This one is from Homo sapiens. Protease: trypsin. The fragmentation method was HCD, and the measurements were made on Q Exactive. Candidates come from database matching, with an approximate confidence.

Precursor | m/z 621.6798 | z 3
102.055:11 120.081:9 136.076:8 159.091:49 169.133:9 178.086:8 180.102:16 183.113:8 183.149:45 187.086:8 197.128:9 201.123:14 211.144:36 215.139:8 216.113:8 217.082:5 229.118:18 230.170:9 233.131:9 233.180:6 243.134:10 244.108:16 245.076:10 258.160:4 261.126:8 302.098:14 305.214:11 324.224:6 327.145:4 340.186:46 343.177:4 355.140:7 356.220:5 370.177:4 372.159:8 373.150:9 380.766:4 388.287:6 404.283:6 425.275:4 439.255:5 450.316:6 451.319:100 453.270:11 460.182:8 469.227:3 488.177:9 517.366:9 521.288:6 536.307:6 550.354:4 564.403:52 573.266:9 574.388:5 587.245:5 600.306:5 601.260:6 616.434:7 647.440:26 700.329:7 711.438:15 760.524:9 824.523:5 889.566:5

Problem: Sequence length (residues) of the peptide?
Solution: It has 13 residues.

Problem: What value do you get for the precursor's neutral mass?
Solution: 1862.018 Da, where the mass equals 3 times (m/z − 1.00728).

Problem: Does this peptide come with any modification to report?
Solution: Yes, namely oxidation on M11 and a TMTpro tag on K13.

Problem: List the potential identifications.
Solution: LDEGWVPLEIM(ox)IK(tmtpro)
How sure: 99%

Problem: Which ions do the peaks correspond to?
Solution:
m/z 102.055: immonium E
m/z 159.091: immonium W
m/z 201.123: a2+
m/z 229.118: b2+
m/z 302.098: int. DEG
m/z 305.214: cleaved tag
m/z 324.224: y3-CH4SO++
m/z 340.186: int. PLE
m/z 343.177: int. GWV
m/z 355.140: int. EGW-H2O
m/z 356.220: y3++
m/z 373.150: int. EGW
m/z 439.255: int. VPLE
m/z 451.319: y1+
m/z 453.270: int. PLEI
m/z 488.177: int. DEGW
m/z 564.403: y2+
m/z 573.266: a5+
m/z 600.306: int. PLEIM(ox)
m/z 601.260: b5+
m/z 647.440: y3-CH4SO+
m/z 700.329: b6+
m/z 711.438: y3+
m/z 760.524: y4-CH4SO+
m/z 824.523: y4+
m/z 889.566: y5-CH4SO+

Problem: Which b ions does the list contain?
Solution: b2, b5 and b6.

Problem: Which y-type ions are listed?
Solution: y1, y2, y3 and y4.

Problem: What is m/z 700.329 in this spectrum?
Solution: That peak, m/z 700.329, is b6+: the first 6 residues (LDEGWV), charge 1+.